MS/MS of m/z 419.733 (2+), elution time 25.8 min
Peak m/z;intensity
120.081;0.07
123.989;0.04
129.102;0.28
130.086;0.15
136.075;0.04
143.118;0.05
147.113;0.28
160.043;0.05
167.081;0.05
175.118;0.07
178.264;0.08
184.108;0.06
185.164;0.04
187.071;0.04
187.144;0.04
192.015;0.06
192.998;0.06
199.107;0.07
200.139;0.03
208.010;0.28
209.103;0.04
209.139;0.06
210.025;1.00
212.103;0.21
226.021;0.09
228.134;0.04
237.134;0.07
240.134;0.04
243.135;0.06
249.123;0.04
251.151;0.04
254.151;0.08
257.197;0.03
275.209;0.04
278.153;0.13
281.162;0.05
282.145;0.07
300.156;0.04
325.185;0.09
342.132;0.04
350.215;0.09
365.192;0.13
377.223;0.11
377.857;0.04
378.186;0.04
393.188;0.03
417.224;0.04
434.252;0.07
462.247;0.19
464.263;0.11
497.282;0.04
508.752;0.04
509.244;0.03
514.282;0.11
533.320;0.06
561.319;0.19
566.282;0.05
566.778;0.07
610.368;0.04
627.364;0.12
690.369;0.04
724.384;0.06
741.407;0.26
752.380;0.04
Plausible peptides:
1. PNLVHMK - tentative
2. NPLVHMK - speculative
These differ by one swap of neighbours.
Matched peaks (best match):
m/z 147.11: y1
m/z 129.10: y1-H2O
m/z 741.41: y6
m/z 212.10: b2
m/z 561.32: b5
m/z 130.09: y1-NH3
m/z 278.15: y2
m/z 627.36: y5
m/z 514.28: y4
m/z 464.26: NLVH internal
m/z 325.19: b3
m/z 724.38: y6-NH3
m/z 533.32: a5
m/z 184.11: a2
m/z 281.16: b5^2+

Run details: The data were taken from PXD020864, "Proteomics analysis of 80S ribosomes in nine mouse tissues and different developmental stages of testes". The sample under study is from Mus musculus. Recorded for this sample: material: testis; time: 4 weeks postnatal; extract: 80S ribosome (monosome) proteins. The proteins were cleaved with trypsin. These are HCD spectra acquired on Orbitrap Fusion Lumos.